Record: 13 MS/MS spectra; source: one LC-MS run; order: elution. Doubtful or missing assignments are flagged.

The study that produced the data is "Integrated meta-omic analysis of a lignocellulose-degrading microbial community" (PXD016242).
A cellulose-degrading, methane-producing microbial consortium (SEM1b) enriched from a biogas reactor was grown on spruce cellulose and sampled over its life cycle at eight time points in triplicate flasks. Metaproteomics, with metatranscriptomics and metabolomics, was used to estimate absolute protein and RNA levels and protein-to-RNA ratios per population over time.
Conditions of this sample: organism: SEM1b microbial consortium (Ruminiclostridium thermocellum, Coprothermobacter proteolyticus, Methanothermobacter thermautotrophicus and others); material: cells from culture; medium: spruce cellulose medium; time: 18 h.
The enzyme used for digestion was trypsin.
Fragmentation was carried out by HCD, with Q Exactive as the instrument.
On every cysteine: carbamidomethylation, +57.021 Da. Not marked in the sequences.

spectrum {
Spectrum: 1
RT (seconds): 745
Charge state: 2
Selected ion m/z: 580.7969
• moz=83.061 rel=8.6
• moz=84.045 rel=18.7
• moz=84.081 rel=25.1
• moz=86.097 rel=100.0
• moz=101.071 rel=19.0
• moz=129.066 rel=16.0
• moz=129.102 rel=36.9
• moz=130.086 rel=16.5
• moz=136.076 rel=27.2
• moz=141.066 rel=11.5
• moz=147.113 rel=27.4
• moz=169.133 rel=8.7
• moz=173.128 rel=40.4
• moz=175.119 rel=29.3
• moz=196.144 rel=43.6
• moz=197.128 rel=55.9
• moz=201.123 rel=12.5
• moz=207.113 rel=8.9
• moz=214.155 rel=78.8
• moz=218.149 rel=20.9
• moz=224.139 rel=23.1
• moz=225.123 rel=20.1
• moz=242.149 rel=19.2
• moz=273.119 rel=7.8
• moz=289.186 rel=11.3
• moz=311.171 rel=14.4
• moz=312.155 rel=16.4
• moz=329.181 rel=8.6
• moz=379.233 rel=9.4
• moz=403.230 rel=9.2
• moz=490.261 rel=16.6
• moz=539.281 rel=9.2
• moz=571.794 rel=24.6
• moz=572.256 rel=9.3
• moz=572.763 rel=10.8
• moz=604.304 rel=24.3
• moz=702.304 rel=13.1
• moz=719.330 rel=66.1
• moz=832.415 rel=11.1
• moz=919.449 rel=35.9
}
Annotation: {"y1": 147.113, "y2": 218.149, "y3": 289.186, "y4": 403.230, "y5": 490.261, "y6": 604.304, "y7": 719.330, "y8": 832.415, "y9": 919.449, "b2": 242.149, "b3": 329.181, "y1-H2O": 129.102, "y1-NH3": 130.086, "y2-NH3": 201.123, "y7-NH3": 702.304, "b2-H2O": 224.139, "b2-NH3": 225.123, "b3-H2O": 311.171, "b3-NH3": 312.155, "b5-H2O": 539.281, "a1": 101.071, "a2": 214.155, "parent-H2O^2+": 571.794, "int. SNA": 273.119, "imm(Q-NH3)": 84.045, "imm(K-NH3)": 84.081, "imm(L/I)": 86.097}
Peptide: QLSLN(deam)NSNAAK
Probability: 95%
Not ruled out: QLSLNN(deam)SNAAK (confidence 5%)
Precursor mass error: -3.5 ppm
From protein: Flagellin (fla, L7VMT1)
Location: 15-25
Taxon: Thermoclostridium stercorarium

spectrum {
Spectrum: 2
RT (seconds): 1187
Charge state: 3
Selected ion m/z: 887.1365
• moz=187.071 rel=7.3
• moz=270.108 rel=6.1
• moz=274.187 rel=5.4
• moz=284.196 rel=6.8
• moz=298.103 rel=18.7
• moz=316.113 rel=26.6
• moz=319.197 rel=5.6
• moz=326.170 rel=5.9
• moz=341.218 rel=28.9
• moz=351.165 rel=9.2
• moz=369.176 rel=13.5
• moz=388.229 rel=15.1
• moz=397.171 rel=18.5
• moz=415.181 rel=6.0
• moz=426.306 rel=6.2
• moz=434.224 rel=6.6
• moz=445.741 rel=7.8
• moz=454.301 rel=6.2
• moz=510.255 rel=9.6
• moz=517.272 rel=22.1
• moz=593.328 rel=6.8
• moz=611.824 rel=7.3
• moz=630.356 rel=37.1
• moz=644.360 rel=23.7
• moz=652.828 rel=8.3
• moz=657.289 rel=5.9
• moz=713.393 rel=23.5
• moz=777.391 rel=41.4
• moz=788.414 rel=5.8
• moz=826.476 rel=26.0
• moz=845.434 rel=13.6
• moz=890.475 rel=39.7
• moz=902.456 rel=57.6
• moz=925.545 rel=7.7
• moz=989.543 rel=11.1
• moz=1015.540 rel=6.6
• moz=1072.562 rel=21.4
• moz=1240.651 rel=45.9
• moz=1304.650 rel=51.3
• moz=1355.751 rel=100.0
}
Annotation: {"y18^2+": 1015.540, "b7": 890.475, "b7^2+": 445.741, "b8": 989.543}
Peptide: DTREKIFVSLDN(deam)LGDTIPEILNR
Probability: 35%
Not ruled out: DTREKIFVSLDNLGDTIPEILN(deam)R (confidence 20%); GEELSEIGELKFAGAVAISDDGKPVK (confidence 5%)

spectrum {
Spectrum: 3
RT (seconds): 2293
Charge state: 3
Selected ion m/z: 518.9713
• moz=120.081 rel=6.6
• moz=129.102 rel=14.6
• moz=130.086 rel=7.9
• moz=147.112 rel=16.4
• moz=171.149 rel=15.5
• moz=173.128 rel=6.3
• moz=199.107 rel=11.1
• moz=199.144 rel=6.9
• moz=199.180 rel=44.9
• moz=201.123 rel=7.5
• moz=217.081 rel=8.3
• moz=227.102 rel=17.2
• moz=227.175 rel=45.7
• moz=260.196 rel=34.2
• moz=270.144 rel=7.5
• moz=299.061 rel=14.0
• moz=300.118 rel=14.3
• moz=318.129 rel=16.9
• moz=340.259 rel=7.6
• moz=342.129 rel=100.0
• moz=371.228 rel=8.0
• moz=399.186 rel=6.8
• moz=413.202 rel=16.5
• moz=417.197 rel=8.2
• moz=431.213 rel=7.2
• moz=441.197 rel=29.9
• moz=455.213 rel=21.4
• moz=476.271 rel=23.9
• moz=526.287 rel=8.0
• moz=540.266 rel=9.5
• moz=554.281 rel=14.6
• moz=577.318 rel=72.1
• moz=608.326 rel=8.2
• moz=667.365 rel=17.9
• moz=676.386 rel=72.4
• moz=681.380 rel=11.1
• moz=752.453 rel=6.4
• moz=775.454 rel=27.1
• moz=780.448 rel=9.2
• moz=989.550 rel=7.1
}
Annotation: no assignments
Peptide: none found

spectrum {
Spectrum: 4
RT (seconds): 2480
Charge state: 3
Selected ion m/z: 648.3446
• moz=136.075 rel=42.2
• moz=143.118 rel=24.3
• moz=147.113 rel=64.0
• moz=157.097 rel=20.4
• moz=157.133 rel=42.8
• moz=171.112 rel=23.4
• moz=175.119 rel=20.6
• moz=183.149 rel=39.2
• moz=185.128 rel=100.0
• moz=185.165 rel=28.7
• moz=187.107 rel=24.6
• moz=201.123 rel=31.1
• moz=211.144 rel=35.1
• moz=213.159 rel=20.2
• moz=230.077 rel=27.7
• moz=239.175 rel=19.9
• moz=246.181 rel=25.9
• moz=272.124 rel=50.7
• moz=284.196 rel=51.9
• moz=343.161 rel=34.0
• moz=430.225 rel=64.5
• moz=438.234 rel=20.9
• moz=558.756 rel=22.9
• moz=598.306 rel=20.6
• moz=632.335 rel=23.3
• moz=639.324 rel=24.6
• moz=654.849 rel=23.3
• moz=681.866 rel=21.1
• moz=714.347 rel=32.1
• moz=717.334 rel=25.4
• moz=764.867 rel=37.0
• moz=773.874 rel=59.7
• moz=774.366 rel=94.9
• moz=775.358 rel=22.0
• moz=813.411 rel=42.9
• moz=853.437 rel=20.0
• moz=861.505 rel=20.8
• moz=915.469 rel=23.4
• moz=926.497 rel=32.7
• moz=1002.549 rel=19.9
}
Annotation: {"y1": 147.113, "y2": 246.181, "y12^2+": 639.324, "y15^2+": 773.874, "y18^2+": 915.469, "b2": 185.128, "b3": 284.196, "y15-H2O^2+": 764.867, "a2": 157.133, "int. GDG": 230.077, "int. GDGI": 343.161}
Peptide: IAVLPGDGIGPEVIEQAVK and a calcium ion in place of two protons (+37.947 Da), position not fixed by the fragments
Probability: 40%

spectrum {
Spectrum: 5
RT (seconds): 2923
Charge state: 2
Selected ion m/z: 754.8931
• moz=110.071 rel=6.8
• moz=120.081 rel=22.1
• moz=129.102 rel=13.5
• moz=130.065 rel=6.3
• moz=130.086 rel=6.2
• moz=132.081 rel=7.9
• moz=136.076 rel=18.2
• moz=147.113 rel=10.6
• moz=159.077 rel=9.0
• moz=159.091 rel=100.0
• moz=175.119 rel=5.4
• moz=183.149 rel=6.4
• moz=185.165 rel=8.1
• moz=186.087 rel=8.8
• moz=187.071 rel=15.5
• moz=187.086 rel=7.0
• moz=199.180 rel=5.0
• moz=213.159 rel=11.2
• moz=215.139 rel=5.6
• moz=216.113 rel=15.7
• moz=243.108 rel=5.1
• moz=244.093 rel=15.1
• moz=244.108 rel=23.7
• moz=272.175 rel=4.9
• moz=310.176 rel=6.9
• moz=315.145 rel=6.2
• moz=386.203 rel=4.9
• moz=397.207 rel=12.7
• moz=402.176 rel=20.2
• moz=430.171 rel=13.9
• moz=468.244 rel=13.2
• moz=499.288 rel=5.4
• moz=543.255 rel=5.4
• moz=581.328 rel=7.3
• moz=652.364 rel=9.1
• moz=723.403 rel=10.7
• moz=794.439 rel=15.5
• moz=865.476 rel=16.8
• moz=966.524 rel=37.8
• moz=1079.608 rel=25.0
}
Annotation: {"y1": 147.113, "y2": 310.176, "y3": 397.207, "y4": 468.244, "y5": 581.328, "y6": 652.364, "y7": 723.403, "y8": 794.439, "y9": 865.476, "y10": 966.524, "y11": 1079.608, "b2": 187.071, "b3": 244.093, "b4": 430.171, "b5": 543.255, "y1-H2O": 129.102, "y1-NH3": 130.086, "a2": 159.077, "a4": 402.176, "int. LT": 215.139, "int. GW-CO": 216.113, "int. GW": 244.108, "int. AGW": 315.145, "imm(Y)": 136.076, "imm(W)": 159.091}
Peptide: N(deam)AGWLTAAAALASYK
Probability: 98%
Precursor mass error: +3.0 ppm
From protein: Pyrophosphate--fructose 6-phosphate 1-phosphotransferase (pfp, A3DCA6)
Location: 192-206
Taxon: Acetivibrio thermocellus

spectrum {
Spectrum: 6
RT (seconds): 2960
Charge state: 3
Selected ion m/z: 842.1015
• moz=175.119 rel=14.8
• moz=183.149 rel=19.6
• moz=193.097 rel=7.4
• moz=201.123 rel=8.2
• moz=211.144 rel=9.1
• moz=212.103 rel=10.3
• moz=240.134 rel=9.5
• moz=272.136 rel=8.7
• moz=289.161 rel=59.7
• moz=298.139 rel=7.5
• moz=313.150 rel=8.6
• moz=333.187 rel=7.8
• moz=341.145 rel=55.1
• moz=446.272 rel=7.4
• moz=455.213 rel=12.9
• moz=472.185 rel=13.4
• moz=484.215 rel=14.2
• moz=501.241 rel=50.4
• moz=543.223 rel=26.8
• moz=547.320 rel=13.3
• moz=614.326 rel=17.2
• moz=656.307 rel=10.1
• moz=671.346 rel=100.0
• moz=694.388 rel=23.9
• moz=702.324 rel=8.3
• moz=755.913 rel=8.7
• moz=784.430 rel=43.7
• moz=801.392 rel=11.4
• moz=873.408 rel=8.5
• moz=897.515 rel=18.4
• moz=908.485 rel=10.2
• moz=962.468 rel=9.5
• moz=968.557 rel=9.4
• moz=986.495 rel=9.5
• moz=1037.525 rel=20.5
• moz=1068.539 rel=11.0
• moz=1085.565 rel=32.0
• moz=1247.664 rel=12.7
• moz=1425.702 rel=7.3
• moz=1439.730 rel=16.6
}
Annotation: {"y1": 175.119, "y2": 289.161, "y4": 501.241, "y5": 614.326, "y6": 671.346, "y7": 784.430, "y8": 897.515, "y9": 968.557, "y14": 1439.730, "y2-NH3": 272.136, "y4-NH3": 484.215, "int. IP-CO": 183.149, "int. IP": 211.144, "int. PGG": 212.103, "int. PGGE": 341.145, "int. PGGEM": 472.185, "int. PGGEMA": 543.223}
Peptide: ALN(deam)QGLEMIIPGGEMAILGLPDNR picked at isotope +1
Probability: 65%
Not ruled out: ALNQ(deam)GLEMIIPGGEMAILGLPDNR picked at isotope +1 (confidence 15%); ALNQGLEMIIPGGEMAILGLPDNR picked at isotope +2 (confidence 5%)
From protein: L-threonine 3-dehydrogenase (COPRO5265_1187, B5Y9P8)
Location: 242-265
Taxon: Coprothermobacter proteolyticus

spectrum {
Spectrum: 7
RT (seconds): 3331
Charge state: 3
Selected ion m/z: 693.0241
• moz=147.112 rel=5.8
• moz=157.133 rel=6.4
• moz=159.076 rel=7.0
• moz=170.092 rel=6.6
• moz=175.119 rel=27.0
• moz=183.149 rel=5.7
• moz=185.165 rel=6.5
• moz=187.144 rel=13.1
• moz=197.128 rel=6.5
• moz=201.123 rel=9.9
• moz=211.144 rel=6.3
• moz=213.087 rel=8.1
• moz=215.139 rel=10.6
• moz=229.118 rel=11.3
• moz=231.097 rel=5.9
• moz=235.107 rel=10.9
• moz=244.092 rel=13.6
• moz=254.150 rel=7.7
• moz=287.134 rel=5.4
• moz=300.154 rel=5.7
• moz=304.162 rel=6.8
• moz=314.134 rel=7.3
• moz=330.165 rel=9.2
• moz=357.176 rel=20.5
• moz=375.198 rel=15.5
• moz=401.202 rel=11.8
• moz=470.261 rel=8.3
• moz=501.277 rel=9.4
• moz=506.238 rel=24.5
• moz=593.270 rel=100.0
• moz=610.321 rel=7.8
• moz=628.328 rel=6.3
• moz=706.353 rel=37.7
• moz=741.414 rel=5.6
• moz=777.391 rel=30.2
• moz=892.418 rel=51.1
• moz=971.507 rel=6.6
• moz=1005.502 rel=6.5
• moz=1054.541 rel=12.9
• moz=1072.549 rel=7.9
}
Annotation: {"y1": 175.119, "y2": 304.162, "y3": 375.198, "y4": 506.238, "y5": 593.270, "y6": 706.353, "y7": 777.391, "y8": 892.418, "y9": 1005.502, "b2": 229.118, "b3": 357.176, "b4": 470.261, "b6": 628.328, "b7": 741.414, "b9": 971.507, "b10": 1072.549, "y2-NH3": 287.134, "b6-H2O": 610.321, "b10-H2O": 1054.541, "a2": 201.123, "int. GT": 159.076, "int. TL-CO": 187.144, "int. TL-H2O": 197.128, "int. TE-H2O": 213.087, "int. TL": 215.139, "int. TE": 231.097, "int. N(deam)Q": 244.092, "int. LDA": 300.154, "int. TLD": 330.165, "int. TLDA": 401.202}
Peptide: LN(deam)QIGTLTETLDAISMAER
Probability: 95%
Precursor mass error: +4.6 ppm
From protein: Enolase (eno, F4LQU7)
Location: 338-356
Taxon: Tepidanaerobacter acetatoxydans

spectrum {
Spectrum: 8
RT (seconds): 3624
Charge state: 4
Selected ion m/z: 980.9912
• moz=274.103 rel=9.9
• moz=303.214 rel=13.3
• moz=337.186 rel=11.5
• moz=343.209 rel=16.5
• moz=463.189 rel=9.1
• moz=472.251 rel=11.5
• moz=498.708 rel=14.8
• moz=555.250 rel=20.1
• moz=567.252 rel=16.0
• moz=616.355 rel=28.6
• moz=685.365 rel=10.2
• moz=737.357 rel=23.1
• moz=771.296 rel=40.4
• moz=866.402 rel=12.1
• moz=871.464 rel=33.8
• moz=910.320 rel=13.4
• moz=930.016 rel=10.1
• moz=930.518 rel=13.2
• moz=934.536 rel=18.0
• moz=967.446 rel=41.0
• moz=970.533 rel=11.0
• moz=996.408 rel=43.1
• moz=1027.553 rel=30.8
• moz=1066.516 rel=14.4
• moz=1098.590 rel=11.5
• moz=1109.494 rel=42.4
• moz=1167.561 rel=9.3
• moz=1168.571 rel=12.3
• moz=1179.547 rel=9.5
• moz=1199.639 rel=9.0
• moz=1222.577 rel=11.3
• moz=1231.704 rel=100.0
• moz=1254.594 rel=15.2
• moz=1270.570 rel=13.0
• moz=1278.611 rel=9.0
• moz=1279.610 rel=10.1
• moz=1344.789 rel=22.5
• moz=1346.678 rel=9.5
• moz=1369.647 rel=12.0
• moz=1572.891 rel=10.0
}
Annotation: {"y3": 343.209, "y4": 472.251, "y7": 685.365, "y11": 1179.547, "y12": 1278.611, "y12 13C": 1279.610}
Peptide: NVEVDNSILTDKFEEIVNDPGISIVAEFM(ox)GGVEPAR picked at isotope +1
Probability: 55%

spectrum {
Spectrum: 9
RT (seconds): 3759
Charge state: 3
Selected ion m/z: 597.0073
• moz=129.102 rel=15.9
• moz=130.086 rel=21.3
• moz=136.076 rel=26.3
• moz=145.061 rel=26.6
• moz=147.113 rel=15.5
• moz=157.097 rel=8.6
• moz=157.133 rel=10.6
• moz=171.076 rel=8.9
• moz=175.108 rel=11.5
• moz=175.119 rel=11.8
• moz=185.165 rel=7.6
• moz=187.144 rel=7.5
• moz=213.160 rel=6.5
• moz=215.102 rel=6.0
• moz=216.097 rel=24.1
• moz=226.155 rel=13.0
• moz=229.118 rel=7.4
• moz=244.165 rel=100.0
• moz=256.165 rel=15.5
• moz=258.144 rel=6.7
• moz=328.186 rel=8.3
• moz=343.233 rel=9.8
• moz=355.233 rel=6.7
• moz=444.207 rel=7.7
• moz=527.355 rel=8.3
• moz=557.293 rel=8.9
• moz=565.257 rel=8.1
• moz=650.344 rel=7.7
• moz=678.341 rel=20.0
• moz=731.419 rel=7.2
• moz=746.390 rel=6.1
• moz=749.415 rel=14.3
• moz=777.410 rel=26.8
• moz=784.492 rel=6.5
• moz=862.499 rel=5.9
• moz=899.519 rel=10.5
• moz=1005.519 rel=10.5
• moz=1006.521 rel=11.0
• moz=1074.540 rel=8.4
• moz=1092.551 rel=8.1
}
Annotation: {"y1": 147.113, "y2": 244.165, "y3": 343.233, "y5": 527.355, "y8": 784.492, "y9": 899.519, "b2": 145.061, "b3": 216.097, "b6": 565.257, "b7": 678.341, "b8": 777.410, "b10": 1005.519, "b11": 1092.551, "y1-H2O": 129.102, "y1-NH3": 130.086, "y2-H2O": 226.155, "b11-H2O": 1074.540, "a7": 650.344, "a8": 749.415, "int. VI-CO": 185.165, "int. VI": 213.160, "int. ID": 229.118, "int. AAL": 256.165, "int. SVA": 258.144, "int. VID": 328.186, "int. VAAL": 355.233, "b10 13C": 1006.521}
Peptide: SGAIDVIVIDSVAALVPK, carrying a sodium ion in place of a proton (+21.982 Da) at an undetermined site
Probability: 90%

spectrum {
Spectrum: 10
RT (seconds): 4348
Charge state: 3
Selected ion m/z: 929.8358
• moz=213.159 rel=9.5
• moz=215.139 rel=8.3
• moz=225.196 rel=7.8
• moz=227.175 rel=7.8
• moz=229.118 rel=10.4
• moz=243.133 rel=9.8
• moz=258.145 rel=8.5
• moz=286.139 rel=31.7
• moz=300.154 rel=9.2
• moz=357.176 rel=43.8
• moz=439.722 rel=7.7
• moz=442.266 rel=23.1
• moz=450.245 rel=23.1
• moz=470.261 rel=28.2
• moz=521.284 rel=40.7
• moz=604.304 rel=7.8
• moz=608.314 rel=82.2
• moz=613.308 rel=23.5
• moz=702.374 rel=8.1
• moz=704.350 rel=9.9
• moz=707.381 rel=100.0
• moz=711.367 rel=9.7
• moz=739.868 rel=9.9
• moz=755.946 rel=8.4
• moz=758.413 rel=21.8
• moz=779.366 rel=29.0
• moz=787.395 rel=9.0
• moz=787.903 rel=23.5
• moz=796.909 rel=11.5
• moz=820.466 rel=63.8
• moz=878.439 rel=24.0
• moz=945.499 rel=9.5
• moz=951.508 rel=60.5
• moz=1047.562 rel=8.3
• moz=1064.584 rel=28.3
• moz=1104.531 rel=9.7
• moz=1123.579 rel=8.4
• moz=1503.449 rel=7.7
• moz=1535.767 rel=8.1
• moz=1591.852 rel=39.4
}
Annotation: {"y4": 450.245, "y5": 521.284, "y6": 608.314, "y7": 707.381, "y8": 820.466, "y9": 951.508, "y10": 1064.584, "y15": 1591.852, "b3": 300.154, "b4": 357.176, "b5": 470.261, "b9": 945.499, "b13^2+": 711.367, "y10-NH3": 1047.562, "b13-H2O^2+": 702.374, "b15-NH3^2+": 796.909, "a5": 442.266, "int. LV": 213.159, "int. IT": 215.139, "int. LI": 227.175, "int. ID": 229.118, "int. VSA": 258.145, "int. IDG": 286.139}
Peptide: AIDGLITNFHLPESTLLMLVSAFAGR picked at isotope +1
Probability: 98%
From protein: S-adenosylmethionine:tRNA ribosyltransferase-isomerase (queA, L7VRV4)
Location: 329-354
Taxon: Thermoclostridium stercorarium

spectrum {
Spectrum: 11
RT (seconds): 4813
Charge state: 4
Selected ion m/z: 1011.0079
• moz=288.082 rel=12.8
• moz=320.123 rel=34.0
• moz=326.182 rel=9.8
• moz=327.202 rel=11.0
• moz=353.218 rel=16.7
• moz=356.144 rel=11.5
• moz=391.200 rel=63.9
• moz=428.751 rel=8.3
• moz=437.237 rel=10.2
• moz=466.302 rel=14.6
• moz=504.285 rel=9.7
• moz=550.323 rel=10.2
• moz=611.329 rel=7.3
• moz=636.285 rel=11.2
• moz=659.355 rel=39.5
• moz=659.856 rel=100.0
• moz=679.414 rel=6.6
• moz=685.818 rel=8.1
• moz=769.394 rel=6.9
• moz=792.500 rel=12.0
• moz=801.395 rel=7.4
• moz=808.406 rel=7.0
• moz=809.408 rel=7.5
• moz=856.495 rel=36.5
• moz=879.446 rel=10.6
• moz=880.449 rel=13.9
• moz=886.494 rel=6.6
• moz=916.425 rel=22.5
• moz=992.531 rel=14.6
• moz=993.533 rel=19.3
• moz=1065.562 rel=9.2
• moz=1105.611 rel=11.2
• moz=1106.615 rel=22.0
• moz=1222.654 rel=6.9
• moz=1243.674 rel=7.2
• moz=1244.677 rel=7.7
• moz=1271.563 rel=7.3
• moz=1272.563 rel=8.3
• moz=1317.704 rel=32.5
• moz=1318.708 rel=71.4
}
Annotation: {"y3": 391.200, "y4": 504.285, "y8": 856.495, "y8^2+": 428.751, "b7": 801.395, "b8": 916.425, "b11": 1271.563, "b11^2+": 636.285, "b12^2+": 685.818, "y3-CH4SO": 327.202, "y8-CH4SO": 792.500, "int. LPAA": 353.218, "int. PEE": 356.144, "int. PAALI": 466.302, "b11 13C": 1272.563}
Peptide: VEEDKTVDPEEVAEQLDDIVGTFYTFTLPAALIPM(ox)K picked at isotope +1
Probability: 55%

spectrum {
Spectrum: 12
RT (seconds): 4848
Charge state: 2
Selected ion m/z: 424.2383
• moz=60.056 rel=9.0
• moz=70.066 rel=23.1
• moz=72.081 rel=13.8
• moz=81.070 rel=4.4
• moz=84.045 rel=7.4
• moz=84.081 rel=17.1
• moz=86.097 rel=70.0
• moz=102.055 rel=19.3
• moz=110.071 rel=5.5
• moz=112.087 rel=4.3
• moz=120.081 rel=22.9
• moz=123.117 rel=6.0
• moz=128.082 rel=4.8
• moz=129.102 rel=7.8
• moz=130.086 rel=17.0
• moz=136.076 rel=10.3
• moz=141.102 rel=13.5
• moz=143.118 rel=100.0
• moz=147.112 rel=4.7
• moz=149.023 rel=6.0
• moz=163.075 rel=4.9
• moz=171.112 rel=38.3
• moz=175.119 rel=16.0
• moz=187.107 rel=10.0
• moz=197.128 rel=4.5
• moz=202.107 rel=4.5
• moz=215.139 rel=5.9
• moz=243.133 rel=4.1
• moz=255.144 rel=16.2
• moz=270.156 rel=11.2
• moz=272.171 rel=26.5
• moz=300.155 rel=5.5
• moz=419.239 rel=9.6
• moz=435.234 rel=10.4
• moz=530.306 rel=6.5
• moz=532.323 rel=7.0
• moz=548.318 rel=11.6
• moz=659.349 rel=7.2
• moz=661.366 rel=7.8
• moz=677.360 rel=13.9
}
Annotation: no assignments
Peptide: unknown

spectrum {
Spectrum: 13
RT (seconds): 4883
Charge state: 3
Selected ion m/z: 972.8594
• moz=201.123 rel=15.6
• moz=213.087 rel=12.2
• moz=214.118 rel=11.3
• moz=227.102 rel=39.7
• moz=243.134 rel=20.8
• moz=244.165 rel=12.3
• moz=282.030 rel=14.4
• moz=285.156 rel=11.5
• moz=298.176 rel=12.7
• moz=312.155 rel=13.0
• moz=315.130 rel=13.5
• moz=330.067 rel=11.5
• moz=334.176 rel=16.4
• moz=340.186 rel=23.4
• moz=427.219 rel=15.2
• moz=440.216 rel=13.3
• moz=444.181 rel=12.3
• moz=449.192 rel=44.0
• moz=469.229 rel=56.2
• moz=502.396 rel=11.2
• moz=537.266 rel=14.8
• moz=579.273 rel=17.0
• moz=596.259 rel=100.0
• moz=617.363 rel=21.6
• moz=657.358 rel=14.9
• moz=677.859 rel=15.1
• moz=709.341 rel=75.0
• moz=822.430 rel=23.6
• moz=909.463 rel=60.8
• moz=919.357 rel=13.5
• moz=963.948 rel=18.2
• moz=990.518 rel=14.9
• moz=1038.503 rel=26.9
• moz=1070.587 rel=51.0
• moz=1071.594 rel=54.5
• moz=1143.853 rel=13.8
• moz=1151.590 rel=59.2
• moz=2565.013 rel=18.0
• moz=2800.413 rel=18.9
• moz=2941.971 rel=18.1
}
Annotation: {"y3": 449.192, "y4": 596.259, "y5": 709.341, "y6": 822.430, "y7": 909.463, "y8": 1038.503, "y9": 1151.590, "b3": 334.176, "b6": 617.363, "b10": 1070.587, "int. SL": 201.123, "int. VN": 214.118, "int. PE": 227.102, "int. EI": 243.134, "int. AVN": 285.156, "int. PEI": 340.186, "int. VNPE": 440.216, "int. EIPE": 469.229, "b10 13C": 1071.594}
Peptide: IGYIAVNPEIPELELILESLIFCNR picked at isotope +1
Probability: 90%
From protein: Aminotransferase (Cthe_0580, A3DCY7)
Location: 254-278
Taxon: Acetivibrio thermocellus